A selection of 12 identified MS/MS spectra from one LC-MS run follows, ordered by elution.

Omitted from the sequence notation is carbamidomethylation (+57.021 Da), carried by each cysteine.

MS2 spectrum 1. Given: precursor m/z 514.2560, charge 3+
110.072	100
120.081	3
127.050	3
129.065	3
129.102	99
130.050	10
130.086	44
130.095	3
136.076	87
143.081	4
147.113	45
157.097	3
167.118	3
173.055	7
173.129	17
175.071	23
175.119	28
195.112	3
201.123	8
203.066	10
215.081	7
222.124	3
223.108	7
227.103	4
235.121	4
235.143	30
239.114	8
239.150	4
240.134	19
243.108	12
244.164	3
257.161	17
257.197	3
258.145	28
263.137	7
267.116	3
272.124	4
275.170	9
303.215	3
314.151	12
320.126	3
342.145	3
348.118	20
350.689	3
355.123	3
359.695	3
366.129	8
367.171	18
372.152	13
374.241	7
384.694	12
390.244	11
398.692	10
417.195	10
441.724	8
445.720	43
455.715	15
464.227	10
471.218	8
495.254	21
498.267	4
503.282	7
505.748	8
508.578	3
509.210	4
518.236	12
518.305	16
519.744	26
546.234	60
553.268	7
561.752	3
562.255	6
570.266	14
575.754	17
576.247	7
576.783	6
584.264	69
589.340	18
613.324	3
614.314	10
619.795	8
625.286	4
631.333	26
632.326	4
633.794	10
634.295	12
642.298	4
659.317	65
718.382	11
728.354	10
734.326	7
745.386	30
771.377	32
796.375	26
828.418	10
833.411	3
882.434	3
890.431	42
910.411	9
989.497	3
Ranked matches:
  RMEELHNQEVQK, 99%
Modified residues: none
Share of listed intensity explained: 55%
Protein: Non-POU domain-containing octamer-binding protein (Nono, Q99K48)
Taxon: Mus musculus
Precursor neutral mass: 1539.746 Da
Peak assignments:
147.11,y1+
275.17,y2+
374.24,y3+
503.28,y4+
631.33,y5+
745.39,y6+
882.43,y7+
441.72,y7++
498.27,y8++
417.20,b3+
546.23,b4+
659.32,b5+
796.38,b6+
398.69,b6++
910.41,b7+
455.72,b7++
519.74,b8++
584.26,b9++
633.79,b10++
129.10,y1-H2O+
130.09,y1-NH3+
257.16,y2-H2O+
258.15,y2-NH3+
613.32,y5-H2O+
614.31,y5-NH3+
728.35,y6-NH3+
642.30,b5-NH3+
575.75,b9-NH3++
625.29,b10-NH3++
518.24,a4+
508.58,parent-NH3+++
243.11,NQ internal
372.15,NQE internal
471.22,NQEV internal
509.21,HNQE internal
110.07,Imm-H
634.30,b10++ iso1

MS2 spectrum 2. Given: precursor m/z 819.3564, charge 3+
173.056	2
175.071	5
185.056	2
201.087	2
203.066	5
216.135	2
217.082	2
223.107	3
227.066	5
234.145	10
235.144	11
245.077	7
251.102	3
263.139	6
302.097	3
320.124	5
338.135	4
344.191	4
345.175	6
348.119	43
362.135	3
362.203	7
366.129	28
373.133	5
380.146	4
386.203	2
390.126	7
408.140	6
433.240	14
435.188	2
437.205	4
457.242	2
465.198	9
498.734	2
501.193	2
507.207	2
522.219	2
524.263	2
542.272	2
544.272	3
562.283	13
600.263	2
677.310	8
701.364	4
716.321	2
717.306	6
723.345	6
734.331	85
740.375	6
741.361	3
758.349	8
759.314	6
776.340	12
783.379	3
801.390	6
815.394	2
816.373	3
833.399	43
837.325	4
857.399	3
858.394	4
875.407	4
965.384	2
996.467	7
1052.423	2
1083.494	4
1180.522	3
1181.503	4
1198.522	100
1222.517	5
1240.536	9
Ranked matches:
  HQGVM[+15.9949]VGM[+15.9949]GQKDCYVGDEAQSK, 90%
Modified residues: oxidation on M5 and oxidation on M8
Share of listed intensity explained: 39%
Protein: Beta-actin-like protein 2 (Actbl2, Q8BFZ3)
Taxon: Mus musculus
Precursor neutral mass: 2455.047 Da
Peak assignments:
234.15,y2+
362.20,y3+
433.24,y4+
562.28,y5+
677.31,y6+
734.33,y7+
833.40,y8+
996.47,y9+
498.73,y9++
465.20,b9++
216.14,y2-H2O+
344.19,y3-H2O+
345.18,y3-NH3+
544.27,y5-H2O+
716.32,y7-H2O+
717.31,y7-NH3+
815.39,y8-H2O+
816.37,y8-NH3+
302.10,GDE internal
373.13,GDEA internal
435.19,YVGD internal

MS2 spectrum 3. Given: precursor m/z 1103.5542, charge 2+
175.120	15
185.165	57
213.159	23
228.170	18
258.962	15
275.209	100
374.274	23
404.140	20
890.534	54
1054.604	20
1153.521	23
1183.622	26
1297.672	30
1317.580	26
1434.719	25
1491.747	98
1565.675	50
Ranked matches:
  IVSSNDVGHDEYSTQSLVKK, 90%
Modified residues: none
Share of listed intensity explained: 76%
Protein: Spectrin beta chain, non-erythrocytic 1 (Sptbn1, Q62261)
Taxon: Mus musculus
Precursor neutral mass: 2205.094 Da
Peak assignments:
275.21,y2+
374.27,y3+
890.53,y8+
1297.67,y11+
1434.72,y12+
1491.75,y13+
213.16,b2+
1153.52,b11+
185.17,a2+
228.17,VK internal
404.14,SSND internal

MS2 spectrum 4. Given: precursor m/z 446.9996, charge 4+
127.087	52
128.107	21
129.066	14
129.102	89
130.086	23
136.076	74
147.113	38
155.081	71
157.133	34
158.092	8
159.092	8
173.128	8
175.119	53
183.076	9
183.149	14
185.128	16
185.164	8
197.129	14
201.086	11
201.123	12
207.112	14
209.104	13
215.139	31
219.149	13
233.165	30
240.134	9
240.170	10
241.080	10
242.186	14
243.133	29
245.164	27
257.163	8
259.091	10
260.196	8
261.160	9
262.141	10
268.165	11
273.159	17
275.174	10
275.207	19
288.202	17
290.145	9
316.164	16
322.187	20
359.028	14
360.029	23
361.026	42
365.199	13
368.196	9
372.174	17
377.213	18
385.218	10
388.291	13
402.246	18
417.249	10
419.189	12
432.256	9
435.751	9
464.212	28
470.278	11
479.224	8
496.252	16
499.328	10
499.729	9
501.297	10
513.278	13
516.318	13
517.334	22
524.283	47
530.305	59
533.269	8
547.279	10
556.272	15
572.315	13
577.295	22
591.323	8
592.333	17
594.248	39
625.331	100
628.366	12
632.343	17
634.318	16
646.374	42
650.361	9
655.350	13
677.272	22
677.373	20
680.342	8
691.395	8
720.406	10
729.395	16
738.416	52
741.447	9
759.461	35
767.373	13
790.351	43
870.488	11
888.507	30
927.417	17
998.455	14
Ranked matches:
  QKQQEAALELEELKK, 99%
Modified residues: none
Share of listed intensity explained: 22%
Protein: Caldesmon 1 (Cald1, E9QA15)
Taxon: Mus musculus
Precursor neutral mass: 1783.969 Da
Peak assignments:
147.11,y1+
275.21,y2+
388.29,y3+
517.33,y4+
646.37,y5+
759.46,y6+
888.51,y7+
501.30,y8++
257.16,b2+
385.22,b3+
513.28,b4+
129.10,y1-H2O+
130.09,y1-NH3+
499.33,y4-H2O+
628.37,y5-H2O+
741.45,y6-H2O+
870.49,y7-H2O+
435.75,y7-H2O++
240.13,b2-NH3+
368.20,b3-NH3+
496.25,b4-NH3+
767.37,b7-NH3+

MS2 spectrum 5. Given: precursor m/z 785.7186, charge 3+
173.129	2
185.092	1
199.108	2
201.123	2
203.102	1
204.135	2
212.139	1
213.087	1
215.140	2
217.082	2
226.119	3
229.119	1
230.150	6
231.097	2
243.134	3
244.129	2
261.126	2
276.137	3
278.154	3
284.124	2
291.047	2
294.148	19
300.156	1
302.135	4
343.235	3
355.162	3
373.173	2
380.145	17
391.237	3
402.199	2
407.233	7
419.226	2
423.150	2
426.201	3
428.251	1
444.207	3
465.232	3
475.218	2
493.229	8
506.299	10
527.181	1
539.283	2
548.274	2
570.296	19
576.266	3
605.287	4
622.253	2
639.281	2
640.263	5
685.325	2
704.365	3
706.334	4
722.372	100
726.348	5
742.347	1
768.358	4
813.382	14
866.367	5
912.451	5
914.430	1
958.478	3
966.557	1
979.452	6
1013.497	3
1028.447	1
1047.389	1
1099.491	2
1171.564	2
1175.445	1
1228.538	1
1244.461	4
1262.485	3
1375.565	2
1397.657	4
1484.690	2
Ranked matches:
  AATEALGEKSPEGTTVSGYDIMK, 99%
Modified residues: none
Share of listed intensity explained: 17%
Protein: Myosin phosphatase Rho-interacting protein (Mprip, P97434)
Taxon: Mus musculus
Precursor neutral mass: 2354.134 Da
Peak assignments:
278.15,y2+
391.24,y3+
726.35,y6+
813.38,y7+
912.45,y8+
1013.50,y9+
1171.56,y11+
1397.66,y13+
1484.69,y14+
244.13,b3+
373.17,b4+
444.21,b5+
958.48,b10+
261.13,y2-NH3+
226.12,b3-H2O+
355.16,b4-H2O+
426.20,b5-H2O+
539.28,b6-H2O+

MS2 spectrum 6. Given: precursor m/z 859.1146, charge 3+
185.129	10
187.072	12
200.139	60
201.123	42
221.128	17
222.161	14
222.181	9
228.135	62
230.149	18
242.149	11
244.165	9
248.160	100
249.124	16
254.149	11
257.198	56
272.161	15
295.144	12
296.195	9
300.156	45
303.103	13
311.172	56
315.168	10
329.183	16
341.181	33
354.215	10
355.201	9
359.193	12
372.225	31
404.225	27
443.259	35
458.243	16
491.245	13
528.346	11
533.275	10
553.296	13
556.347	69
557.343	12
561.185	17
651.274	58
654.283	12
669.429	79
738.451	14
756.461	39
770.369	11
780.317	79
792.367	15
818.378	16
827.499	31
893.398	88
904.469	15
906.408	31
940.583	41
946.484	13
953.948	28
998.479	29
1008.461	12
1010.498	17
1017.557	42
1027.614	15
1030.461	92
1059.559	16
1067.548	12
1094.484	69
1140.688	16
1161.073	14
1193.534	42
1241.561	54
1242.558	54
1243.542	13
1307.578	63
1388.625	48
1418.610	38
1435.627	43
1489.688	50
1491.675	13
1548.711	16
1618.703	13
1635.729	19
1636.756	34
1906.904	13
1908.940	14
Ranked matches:
  KKDALLSALSIQNYHLECNETK, 99%
Modified residues: only the fixed ones
Share of listed intensity explained: 61%
Protein: Spectrin beta chain, non-erythrocytic 1 (Sptbn1, Q62261)
Taxon: Mus musculus
Precursor neutral mass: 2574.322 Da
Peak assignments:
248.16,y2+
491.25,y4+
651.27,y5+
780.32,y6+
893.40,y7+
1030.46,y8+
1193.53,y9+
1307.58,y10+
654.28,y10++
1435.63,y11+
1548.71,y12+
1635.73,y13+
818.38,y13++
1906.90,y16+
953.95,y16++
1010.50,y17++
257.20,b2+
372.23,b3+
443.26,b4+
556.35,b5+
669.43,b6+
756.46,b7+
827.50,b8+
940.58,b9+
1027.61,b10+
1140.69,b11+
230.15,y2-H2O+
359.19,y3-H2O+
1418.61,y11-NH3+
1618.70,y13-NH3+
354.22,b3-H2O+
355.20,b3-NH3+
738.45,b7-H2O+
185.13,AL internal
187.07,DA internal
201.12,LS internal
242.15,IQ internal
254.15,LSA-H2O internal
272.16,LSA internal
300.16,DAL internal
311.17,SIQ-H2O internal
315.17,KDA internal
329.18,SIQ internal

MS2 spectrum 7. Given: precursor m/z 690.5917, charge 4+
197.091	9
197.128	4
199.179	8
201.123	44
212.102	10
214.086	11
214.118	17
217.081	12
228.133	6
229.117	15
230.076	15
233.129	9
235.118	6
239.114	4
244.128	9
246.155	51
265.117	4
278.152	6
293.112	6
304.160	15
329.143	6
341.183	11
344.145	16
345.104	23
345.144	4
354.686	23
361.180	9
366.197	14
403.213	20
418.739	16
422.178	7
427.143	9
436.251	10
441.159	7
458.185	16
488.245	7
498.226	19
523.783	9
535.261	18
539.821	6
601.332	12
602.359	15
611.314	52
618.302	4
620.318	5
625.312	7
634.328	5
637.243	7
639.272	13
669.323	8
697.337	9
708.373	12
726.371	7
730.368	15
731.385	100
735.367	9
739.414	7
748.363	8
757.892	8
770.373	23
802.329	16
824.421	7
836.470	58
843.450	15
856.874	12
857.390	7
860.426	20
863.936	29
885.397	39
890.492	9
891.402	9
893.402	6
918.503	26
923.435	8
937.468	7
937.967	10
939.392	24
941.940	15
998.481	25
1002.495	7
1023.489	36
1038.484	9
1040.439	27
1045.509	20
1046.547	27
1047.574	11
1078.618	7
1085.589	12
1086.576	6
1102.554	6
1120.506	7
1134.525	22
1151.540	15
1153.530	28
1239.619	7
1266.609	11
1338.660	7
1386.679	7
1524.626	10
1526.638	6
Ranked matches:
  VNDDLISEFPDKFGSCVPHTTRPK, 90%
Modified residues: only the fixed ones
Share of listed intensity explained: 27%
Protein: Disks large homolog 1 (Dlg1, Q811D0)
Taxon: Mus musculus
Precursor neutral mass: 2758.338 Da
Peak assignments:
602.36,y5+
739.41,y6+
836.47,y7+
418.74,y7++
1239.62,y11+
620.32,y11++
1386.68,y12+
757.89,y13++
863.94,y15++
937.47,y16++
625.31,y16+++
1045.51,y18++
697.34,y18+++
214.12,b2+
329.14,b3+
918.50,y8-NH3+
611.31,y11-H2O++
197.09,b2-NH3+
427.14,b4-NH3+
341.18,PDK internal
344.15,DDL internal
345.10,NDD internal
458.19,NDDL internal
488.25,FPDK internal
937.97,y16++ iso1

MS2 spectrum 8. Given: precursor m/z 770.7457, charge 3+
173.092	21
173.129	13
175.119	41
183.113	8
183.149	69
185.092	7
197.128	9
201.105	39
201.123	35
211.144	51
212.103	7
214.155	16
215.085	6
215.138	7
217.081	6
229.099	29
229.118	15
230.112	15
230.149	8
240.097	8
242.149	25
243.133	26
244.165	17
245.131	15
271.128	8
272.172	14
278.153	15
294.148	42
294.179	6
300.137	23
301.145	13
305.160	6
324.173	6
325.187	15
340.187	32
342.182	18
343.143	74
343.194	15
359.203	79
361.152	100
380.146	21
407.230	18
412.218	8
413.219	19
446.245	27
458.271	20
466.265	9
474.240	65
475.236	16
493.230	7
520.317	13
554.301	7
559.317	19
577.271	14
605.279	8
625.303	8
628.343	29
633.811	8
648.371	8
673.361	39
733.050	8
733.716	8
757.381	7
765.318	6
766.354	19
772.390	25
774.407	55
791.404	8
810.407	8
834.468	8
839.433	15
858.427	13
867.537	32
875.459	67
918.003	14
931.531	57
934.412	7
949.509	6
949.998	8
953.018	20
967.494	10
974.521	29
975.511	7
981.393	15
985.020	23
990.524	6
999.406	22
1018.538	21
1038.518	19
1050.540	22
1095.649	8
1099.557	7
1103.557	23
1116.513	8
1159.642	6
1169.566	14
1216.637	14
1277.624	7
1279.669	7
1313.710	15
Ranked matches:
  LPMASSLEHGKDLPSVQLLM[+15.9949]K, 99%
Modified residues: oxidation on M20
Share of listed intensity explained: 22%
Protein: Spectrin beta chain (Sptbn2, Q68FG2)
Taxon: Mus musculus
Precursor neutral mass: 2309.215 Da
Peak assignments:
294.15,y2+
407.23,y3+
520.32,y4+
648.37,y5+
834.47,y7+
931.53,y8+
466.27,y8++
1159.64,y10+
949.51,y17++
985.02,y18++
1050.54,y19++
733.05,y20+++
211.14,b2+
342.18,b3+
413.22,b4+
633.81,b12++
230.15,y2-CH4SO+
953.02,y18-CH4SO++
1018.54,y19-CH4SO++
324.17,b3-H2O+
625.30,b12-NH3++
183.15,a2+
Probably mixed in: TAAGYGDFSEPLEVTTNTVPSR/3 at m/z 771.38, with b2+ 173.09, y1+ 175.12, y3+ 359.20, y4+ 458.27, y5+ 559.32, y6+ 673.36, y7+ 774.41, y8+ 875.46, y9+ 974.52, b10+ 999.41, y10+ 1103.56

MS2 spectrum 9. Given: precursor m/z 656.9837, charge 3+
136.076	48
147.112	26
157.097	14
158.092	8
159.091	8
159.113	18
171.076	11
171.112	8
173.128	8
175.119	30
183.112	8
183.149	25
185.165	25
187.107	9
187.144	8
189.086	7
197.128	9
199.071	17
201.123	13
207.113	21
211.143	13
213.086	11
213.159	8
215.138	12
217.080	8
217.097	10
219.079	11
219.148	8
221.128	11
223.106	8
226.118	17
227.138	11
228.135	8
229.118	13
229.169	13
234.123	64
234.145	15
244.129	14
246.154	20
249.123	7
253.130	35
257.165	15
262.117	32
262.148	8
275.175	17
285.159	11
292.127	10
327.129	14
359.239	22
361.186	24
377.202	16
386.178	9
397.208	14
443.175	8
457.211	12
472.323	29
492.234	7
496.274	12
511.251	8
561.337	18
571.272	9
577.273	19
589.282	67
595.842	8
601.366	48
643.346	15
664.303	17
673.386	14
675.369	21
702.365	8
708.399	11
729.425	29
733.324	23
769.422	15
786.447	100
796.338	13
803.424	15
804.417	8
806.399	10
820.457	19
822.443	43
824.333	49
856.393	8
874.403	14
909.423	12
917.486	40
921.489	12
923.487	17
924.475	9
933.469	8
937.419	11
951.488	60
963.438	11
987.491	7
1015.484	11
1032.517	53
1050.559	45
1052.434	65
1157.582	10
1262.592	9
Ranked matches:
  ADRFSSCIDMGQELLAR, 99%
Modified residues: only the fixed ones
Share of listed intensity explained: 28%
Protein: Spectrin beta chain (Sptbn2, Q68FG2)
Taxon: Mus musculus
Precursor neutral mass: 1967.929 Da
Peak assignments:
175.12,y1+
246.15,y2+
359.24,y3+
472.32,y4+
601.37,y5+
729.43,y6+
786.45,y7+
917.49,y8+
1032.52,y9+
577.27,b5+
664.30,b6+
824.33,b7+
937.42,b8+
158.09,y1-NH3+
769.42,y7-NH3+
1015.48,y9-NH3+
796.34,a7+
909.42,a8+

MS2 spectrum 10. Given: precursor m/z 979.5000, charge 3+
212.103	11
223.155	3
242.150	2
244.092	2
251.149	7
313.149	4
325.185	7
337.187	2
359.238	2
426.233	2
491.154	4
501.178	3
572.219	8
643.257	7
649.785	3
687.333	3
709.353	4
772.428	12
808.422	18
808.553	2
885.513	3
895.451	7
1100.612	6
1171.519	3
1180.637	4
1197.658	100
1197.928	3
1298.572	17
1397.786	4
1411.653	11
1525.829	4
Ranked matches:
  HLTELDVSCNEIQTVPSQIGNLEALR, 90%
Modified residues: only the fixed ones
Share of listed intensity explained: 82%
Protein: DISP complex protein LRCH3 (Lrch3, Q8BVU0)
Taxon: Mus musculus
Precursor neutral mass: 2935.478 Da
Peak assignments:
359.24,y3+
772.43,y7+
885.51,y8+
1100.61,y10+
1197.66,y11+
1397.79,y13+
1525.83,y14+
251.15,b2+
709.35,b6+
808.42,b7+
895.45,b8+
1298.57,b11+
649.79,b11++
1411.65,b12+
1180.64,y11-NH3+
223.16,a2+
242.15,IQ internal
244.09,NE internal
313.15,PSQ internal
426.23,QTVP internal
491.15,SCNE internal

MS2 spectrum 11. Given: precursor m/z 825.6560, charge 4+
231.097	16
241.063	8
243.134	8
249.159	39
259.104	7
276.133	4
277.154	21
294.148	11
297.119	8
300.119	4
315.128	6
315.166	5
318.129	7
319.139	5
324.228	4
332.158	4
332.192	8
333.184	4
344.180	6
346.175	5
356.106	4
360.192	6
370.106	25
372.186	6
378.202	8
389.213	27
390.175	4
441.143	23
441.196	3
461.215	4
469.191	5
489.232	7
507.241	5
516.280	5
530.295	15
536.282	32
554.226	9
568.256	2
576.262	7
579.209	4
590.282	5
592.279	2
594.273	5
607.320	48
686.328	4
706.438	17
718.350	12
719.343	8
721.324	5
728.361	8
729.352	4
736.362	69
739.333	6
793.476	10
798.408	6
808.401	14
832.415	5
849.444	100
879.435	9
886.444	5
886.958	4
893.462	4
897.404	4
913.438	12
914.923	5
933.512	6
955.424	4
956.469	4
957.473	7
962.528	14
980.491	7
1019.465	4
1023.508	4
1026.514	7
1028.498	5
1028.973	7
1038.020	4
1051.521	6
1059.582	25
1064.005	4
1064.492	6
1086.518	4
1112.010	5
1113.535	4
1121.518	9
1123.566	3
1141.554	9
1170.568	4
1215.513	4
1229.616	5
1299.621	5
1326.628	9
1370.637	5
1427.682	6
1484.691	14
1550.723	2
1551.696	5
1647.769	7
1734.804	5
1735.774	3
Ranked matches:
  YLTESYGTGQDIDDRIVEANPLLEAFGNAK, 99%
Modified residues: none
Share of listed intensity explained: 58%
Protein: Unconventional myosin-VI (Myo6, Q64331)
Taxon: Mus musculus
Precursor neutral mass: 3298.595 Da
Peak assignments:
332.19,y3+
389.21,y4+
536.28,y5+
607.32,y6+
736.36,y7+
849.44,y8+
962.53,y9+
1059.58,y10+
530.30,y10++
277.15,b2+
378.20,b3+
507.24,b4+
594.27,b5+
1215.51,b11+
1064.01,b19++
315.17,y3-NH3+
372.19,y4-NH3+
718.35,y7-H2O+
832.42,y8-NH3+
360.19,b3-H2O+
489.23,b4-H2O+
576.26,b5-H2O+
739.33,b6-H2O+
897.40,b8-H2O+
1019.47,b18-H2O++
1112.01,b20-H2O++
249.16,a2+
231.10,TE internal
243.13,LE internal
276.13,AFG internal
297.12,EAN-H2O internal
300.12,TES-H2O internal
315.13,EAN internal
318.13,TES internal
319.14,FGN internal
324.23,PLL internal
344.18,LTE internal
390.18,AFGN internal

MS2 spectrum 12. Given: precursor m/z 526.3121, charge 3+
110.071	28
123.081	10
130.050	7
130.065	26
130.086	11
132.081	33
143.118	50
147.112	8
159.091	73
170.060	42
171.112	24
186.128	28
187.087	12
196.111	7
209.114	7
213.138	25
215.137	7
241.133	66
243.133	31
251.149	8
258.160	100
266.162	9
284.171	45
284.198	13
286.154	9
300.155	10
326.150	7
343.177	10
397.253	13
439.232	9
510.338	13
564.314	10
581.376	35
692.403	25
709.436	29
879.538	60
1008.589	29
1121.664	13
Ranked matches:
  WVGILEGLQAILHK, 99%
Modified residues: none
Share of listed intensity explained: 69%
Protein: Serine/threonine-protein kinase MRCK beta (Cdc42bpb, Q7TT50)
Taxon: Mus musculus
Precursor neutral mass: 1575.914 Da
Peak assignments:
147.11,y1+
284.17,y2+
397.25,y3+
510.34,y4+
581.38,y5+
709.44,y6+
879.54,y8+
1008.59,y9+
1121.66,y10+
286.15,b2+
343.18,b3+
130.09,y1-NH3+
266.16,y2-H2O+
692.40,y6-NH3+
258.16,a2+
143.12,GI-CO internal
171.11,GI internal
215.14,LE-CO internal
243.13,LE internal
251.15,LH internal
284.20,GIL internal
300.16,LEG internal
110.07,Imm-H
159.09,Imm-W

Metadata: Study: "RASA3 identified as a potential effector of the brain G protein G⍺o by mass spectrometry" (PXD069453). Sample species: Mus musculus. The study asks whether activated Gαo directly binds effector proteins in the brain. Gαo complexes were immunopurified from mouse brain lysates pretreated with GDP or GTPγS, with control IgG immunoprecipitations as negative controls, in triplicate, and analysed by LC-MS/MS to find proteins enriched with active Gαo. Conditions of this sample: material: whole brain lysate immunoprecipitate; treatment: control IgG IP; extract: gel plug in-gel tryptic digest. Proteins were digested with trypsin. MS instrument: Q Exactive Plus.